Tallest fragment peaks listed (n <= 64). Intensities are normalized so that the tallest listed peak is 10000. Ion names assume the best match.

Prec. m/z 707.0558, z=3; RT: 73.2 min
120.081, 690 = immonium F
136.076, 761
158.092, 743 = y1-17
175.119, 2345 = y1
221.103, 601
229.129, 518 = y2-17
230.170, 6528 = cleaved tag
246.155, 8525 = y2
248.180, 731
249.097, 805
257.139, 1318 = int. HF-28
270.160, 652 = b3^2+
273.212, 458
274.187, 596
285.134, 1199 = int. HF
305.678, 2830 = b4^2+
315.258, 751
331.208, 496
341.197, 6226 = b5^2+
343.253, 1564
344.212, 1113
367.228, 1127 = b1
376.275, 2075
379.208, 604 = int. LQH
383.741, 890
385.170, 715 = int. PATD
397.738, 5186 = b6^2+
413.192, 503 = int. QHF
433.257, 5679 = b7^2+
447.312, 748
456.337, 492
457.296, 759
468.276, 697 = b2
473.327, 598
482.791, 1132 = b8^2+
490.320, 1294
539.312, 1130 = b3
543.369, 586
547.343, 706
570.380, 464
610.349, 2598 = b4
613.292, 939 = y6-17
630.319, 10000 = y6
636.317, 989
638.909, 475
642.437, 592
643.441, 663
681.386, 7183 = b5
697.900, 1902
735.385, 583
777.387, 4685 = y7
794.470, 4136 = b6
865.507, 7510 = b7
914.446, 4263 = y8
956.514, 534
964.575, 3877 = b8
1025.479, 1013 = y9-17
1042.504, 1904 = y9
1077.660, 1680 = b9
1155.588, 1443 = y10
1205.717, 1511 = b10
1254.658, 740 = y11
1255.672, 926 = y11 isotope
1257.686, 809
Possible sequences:
#1 (+229.16)-HTAAALAVLQHFPATDAR | secure
Elemental formula: C92[13C]4H152N27[15N]O26; Calculated mass: 2118.1537 Da; Error: -3.8 ppm; Backbone bonds with an ion: 14 of 17; Protein match: Decaprenyl diphosphate synthase subunit 2, isoform A (Pdss2, Q9VP87); Species: Drosophila melanogaster; Order taken from the database: P13-D16

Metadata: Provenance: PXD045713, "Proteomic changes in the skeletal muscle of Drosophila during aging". Material from Drosophila melanogaster was analysed. Protease for the digest: trypsin. Note that the data were acquired on Orbitrap Fusion with HCD fragmentation.